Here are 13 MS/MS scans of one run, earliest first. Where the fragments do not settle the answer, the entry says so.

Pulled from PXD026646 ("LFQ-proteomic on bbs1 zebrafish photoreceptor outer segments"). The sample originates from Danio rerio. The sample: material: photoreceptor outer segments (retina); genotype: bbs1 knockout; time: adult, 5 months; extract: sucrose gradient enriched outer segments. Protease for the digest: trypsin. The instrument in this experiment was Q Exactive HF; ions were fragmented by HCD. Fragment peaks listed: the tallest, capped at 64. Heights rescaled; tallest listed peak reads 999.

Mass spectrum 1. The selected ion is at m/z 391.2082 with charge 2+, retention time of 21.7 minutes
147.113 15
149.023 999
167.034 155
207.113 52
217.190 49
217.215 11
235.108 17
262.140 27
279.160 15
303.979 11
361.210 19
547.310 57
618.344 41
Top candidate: YASVVDK
Confidence: confident
Other possibilities: none
Theoretical neutral mass: 780.4018 Da
Organism: Danio rerio
Peak annotations:
mz,ion
147.113,y1 +K
262.140,y2 +D
361.210,y3 +V
547.310,y5 +SV
618.344,y6 +A
235.108,b2 +YA
207.113,a2

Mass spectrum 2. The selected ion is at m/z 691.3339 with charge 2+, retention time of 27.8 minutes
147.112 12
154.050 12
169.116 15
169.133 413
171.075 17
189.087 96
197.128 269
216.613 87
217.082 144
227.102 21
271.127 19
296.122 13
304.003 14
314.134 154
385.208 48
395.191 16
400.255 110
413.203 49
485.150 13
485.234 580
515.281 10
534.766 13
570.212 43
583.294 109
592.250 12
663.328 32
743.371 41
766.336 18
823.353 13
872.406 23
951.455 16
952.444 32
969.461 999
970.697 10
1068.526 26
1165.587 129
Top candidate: SEPVPENNDGPVK
Confidence: confident
Other possibilities: none
Theoretical neutral mass: 1380.6521 Da
Organism: Danio rerio
Peak annotations:
mz,ion
147.112,y1 +K
400.255,y4 +GPV
515.281,y5 +D
743.371,y7 +NN
872.406,y8 +E
969.461,y9 +P
485.234,y9++
1068.526,y10 +V
534.766,y10++
1165.587,y11 +P
583.294,y11++
217.082,b2 +SE
314.134,b3 +P
413.203,b4 +V
951.455,y9-H2O
952.444,y9-NH3
296.122,b3-H2O
395.191,b4-H2O
189.087,a2
385.208,a4
169.133,int(PV-CO)
197.128,int(PV)
227.102,int(EP)
570.212,int(PENND)

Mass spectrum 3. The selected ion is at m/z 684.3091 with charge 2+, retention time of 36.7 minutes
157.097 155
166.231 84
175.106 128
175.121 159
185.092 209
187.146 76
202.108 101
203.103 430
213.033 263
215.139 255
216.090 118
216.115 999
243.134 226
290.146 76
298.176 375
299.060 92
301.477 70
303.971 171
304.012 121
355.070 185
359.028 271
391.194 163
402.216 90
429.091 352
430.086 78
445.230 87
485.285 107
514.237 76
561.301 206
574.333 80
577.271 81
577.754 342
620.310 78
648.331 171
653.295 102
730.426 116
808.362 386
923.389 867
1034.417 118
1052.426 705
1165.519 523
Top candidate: TTLEDC[+57.0215]SGLTDR
Confidence: confident
Other possibilities: none
Theoretical neutral mass: 1366.6035 Da
Organism: Danio rerio
Peak annotations:
mz,ion
175.121,y1 +R
290.146,y2 +D
391.194,y3 +T
561.301,y5 +GL
648.331,y6 +S
808.362,y7 +C[+57.0215]
923.389,y8 +D
1052.426,y9 +E
1165.519,y10 +L
203.103,b2 +TT
445.230,b4 +LE
1034.417,y9-H2O
185.092,b2-H2O
298.176,b3-H2O
175.106,a2
187.146,int(TL-CO)
215.139,int(TL)
243.134,int(LE)

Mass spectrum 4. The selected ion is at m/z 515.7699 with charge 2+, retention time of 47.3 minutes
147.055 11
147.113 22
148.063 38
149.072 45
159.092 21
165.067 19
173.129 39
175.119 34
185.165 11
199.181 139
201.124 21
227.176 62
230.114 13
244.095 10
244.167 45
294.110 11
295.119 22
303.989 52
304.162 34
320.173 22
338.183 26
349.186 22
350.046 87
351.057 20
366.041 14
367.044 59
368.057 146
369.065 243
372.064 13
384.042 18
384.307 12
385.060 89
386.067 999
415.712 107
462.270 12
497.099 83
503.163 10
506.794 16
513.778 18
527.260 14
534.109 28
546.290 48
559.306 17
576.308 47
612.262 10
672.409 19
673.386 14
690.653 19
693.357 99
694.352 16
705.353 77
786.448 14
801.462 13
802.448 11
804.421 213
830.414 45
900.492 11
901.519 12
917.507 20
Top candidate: SLHFLEER
Confidence: probable
Other possibilities: none
Theoretical neutral mass: 1029.5243 Da
Organism: Danio rerio
Peak annotations:
mz,ion
175.119,y1 +R
304.162,y2 +E
546.290,y4 +LE
693.357,y5 +F
830.414,y6 +H
415.712,y6++
201.124,b2 +SL
338.183,b3 +H
320.173,b3-H2O
173.129,a2

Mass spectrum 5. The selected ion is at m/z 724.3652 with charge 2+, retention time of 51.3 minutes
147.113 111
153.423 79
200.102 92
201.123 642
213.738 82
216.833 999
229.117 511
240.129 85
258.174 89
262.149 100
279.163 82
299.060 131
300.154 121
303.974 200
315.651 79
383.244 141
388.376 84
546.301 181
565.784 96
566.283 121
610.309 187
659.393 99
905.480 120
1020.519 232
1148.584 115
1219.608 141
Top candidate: DIAQDM[+15.9949]VLYHVK
Confidence: confident
Other possibilities: none
Theoretical neutral mass: 1446.7177 Da
Organism: Danio rerio
Peak annotations:
mz,ion
147.113,y1 +K
383.244,y3 +HV
546.301,y4 +Y
659.393,y5 +L
905.480,y7 +M[+15.9949]V
1020.519,y8 +D
1148.584,y9 +Q
1219.608,y10 +A
610.309,y10++
229.117,b2 +DI
300.154,b3 +A
565.784,y9-H2O++
566.283,y9-NH3++
201.123,a2
200.102,int(AQ)

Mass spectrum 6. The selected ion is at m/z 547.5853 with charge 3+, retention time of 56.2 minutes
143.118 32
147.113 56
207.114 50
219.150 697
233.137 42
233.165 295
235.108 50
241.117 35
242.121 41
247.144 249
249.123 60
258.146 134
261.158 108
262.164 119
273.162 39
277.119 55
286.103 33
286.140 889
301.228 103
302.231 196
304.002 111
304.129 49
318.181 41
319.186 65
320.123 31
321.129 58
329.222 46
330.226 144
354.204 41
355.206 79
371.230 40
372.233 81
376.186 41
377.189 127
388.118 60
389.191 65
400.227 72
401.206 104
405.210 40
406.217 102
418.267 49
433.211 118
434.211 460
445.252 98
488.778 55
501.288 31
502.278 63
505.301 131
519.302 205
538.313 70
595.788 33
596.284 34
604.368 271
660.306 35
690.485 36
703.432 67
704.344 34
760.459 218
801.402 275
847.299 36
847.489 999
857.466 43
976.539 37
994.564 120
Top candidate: SSFEEM[+15.9949]LPGTHFSR
Confidence: probable
Other possibilities: none
Theoretical neutral mass: 1639.7301 Da
Organism: Danio rerio
Peak annotations:
mz,ion
704.344,y6
801.402,y7 +P
401.206,y7++
595.788,y10++ +EM[+15.9949]L
660.306,y11++ +E
304.129,b3-H2O
596.284,y10++ iso1

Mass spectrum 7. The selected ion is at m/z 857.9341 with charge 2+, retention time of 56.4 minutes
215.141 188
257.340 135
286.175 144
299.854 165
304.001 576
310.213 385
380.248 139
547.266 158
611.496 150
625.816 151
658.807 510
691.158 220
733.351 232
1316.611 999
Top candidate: ITLAPSNADVSVGEDAR
Confidence: possible
Other possibilities: none
Peak annotations:
mz,ion
733.351,y7
1316.611,y13
658.807,y13++
215.141,b2 +IT
310.213,b3-H2O
286.175,int(TLA)

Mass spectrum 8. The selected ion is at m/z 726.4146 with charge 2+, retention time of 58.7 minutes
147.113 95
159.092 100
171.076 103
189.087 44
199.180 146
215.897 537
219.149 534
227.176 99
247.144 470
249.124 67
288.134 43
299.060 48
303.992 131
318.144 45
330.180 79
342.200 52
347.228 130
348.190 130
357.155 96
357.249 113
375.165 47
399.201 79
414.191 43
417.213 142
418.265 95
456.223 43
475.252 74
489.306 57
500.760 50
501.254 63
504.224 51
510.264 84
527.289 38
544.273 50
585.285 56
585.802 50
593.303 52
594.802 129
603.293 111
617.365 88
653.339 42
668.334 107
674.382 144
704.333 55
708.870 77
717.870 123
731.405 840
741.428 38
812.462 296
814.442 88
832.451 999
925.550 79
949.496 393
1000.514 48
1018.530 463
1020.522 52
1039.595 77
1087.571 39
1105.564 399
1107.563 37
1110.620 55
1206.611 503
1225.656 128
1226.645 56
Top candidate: LLDANIAQQQPLK
Confidence: confident
Other possibilities: none
Theoretical neutral mass: 1450.8144 Da
Organism: Danio rerio
Peak annotations:
mz,ion
147.113,y1 +K
357.249,y3 +PL
741.428,y6 +QQQ
812.462,y7 +A
925.550,y8 +I
1039.595,y9 +N
1110.620,y10 +A
1225.656,y11 +D
227.176,b2 +LL
342.200,b3 +D
527.289,b5 +AN
510.264,b5-NH3
949.496,b9-H2O
199.180,a2

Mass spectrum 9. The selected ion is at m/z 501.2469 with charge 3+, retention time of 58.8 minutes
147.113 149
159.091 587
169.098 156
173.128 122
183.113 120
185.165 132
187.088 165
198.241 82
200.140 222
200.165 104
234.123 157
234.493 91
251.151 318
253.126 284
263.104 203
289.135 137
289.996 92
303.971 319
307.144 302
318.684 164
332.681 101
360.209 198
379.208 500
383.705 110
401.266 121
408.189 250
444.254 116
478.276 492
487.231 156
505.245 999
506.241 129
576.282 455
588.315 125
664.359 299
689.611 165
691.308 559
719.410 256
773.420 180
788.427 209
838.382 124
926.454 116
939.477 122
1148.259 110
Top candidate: LHQVWFDAPTC[+57.0215]K
Confidence: confident
Other possibilities: none
Theoretical neutral mass: 1500.7184 Da
Organism: Danio rerio
Peak annotations:
mz,ion
147.113,y1 +K
307.144,y2 +C[+57.0215]
408.189,y3 +T
505.245,y4 +P
253.126,y4++
576.282,y5 +A
691.308,y6 +D
838.382,y7 +F
251.151,b2 +LH
379.208,b3 +Q
478.276,b4 +V
664.359,b5 +W
332.681,b5++
926.454,b7 +FD
289.135,y2-H2O
487.231,y4-H2O
169.098,int(AP)
263.104,int(FD)
159.091,imm W

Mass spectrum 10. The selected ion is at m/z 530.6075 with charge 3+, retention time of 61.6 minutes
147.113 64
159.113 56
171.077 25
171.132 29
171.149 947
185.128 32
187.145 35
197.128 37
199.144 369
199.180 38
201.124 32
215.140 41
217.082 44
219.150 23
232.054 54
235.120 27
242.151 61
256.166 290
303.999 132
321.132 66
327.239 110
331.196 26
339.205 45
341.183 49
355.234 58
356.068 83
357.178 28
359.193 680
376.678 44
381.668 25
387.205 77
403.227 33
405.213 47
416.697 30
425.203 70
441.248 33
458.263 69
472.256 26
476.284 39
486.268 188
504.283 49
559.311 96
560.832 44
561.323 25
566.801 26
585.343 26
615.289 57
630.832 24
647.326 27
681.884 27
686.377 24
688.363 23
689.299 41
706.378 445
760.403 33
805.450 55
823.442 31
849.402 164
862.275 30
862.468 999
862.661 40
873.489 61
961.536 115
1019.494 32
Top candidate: TDIQIAVPHGYYGR
Confidence: probable
Other possibilities: none
Theoretical neutral mass: 1588.7998 Da
Organism: Danio rerio
Peak annotations:
mz,ion
615.289,y5
376.678,y6++ +H
849.402,y7 +P
425.203,y7++
1019.494,y9 +AV
566.801,y10++ +I
630.832,y11++ +Q
217.082,b2 +TD
416.697,y7-NH3++
Further peaks fit a co-eluting peptide: VVGVFTVPDK (2+, m/z 530.81): y1 147.113, b2 199.144, b3 256.166, b4 355.234, y3 359.193, y4 458.263, y5 559.311, y6 706.378, y7 805.450, y8 862.468, y9 961.536

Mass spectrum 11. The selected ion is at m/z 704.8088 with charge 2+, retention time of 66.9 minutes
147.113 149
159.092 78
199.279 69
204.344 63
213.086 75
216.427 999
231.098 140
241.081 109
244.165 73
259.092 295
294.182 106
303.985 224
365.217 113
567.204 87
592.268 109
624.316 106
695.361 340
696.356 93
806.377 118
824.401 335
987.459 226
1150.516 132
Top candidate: EEYYEAMQAFK
Confidence: confident
Other possibilities: none
Theoretical neutral mass: 1407.6017 Da
Organism: Danio rerio
Peak annotations:
mz,ion
147.113,y1 +K
294.182,y2 +F
365.217,y3 +A
624.316,y5 +MQ
824.401,y7 +EA
987.459,y8 +Y
1150.516,y9 +Y
259.092,b2 +EE
241.081,b2-H2O
567.204,b4-H2O
231.098,a2

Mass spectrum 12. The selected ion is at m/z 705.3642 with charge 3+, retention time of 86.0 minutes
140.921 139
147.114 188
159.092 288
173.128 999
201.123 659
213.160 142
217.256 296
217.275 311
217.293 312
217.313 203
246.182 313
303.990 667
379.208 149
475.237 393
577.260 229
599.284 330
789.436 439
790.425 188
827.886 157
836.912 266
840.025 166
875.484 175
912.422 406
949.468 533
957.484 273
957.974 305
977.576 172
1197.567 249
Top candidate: SILQHLGLDSTC[+57.0215]DDSIIVK
Confidence: probable
Other possibilities: none
Theoretical neutral mass: 2113.0725 Da
Organism: Danio rerio
Peak annotations:
mz,ion
147.114,y1 +K
246.182,y2 +V
789.436,y7
949.468,y8 +C[+57.0215]
475.237,y8++
836.912,y15++
957.484,y17++ +LQ
201.123,b2 +SI
173.128,a2
213.160,int(IV)
379.208,int(LQH)

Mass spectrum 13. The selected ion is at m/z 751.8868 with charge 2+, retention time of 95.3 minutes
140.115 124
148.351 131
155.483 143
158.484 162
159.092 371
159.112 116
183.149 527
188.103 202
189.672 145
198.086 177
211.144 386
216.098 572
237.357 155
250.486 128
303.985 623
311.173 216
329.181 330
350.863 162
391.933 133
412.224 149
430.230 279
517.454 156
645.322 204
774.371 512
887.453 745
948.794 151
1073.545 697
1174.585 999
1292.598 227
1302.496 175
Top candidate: NTITWLENELNR
Confidence: confident
Other possibilities: none
Theoretical neutral mass: 1501.7525 Da
Peak annotations:
mz,ion
645.322,y5
774.371,y6 +E
887.453,y7 +L
1073.545,y8 +W
1174.585,y9 +T
216.098,b2 +NT
329.181,b3 +I
430.230,b4 +T
198.086,b2-H2O
311.173,b3-H2O
412.224,b4-H2O
188.103,a2
159.092,imm W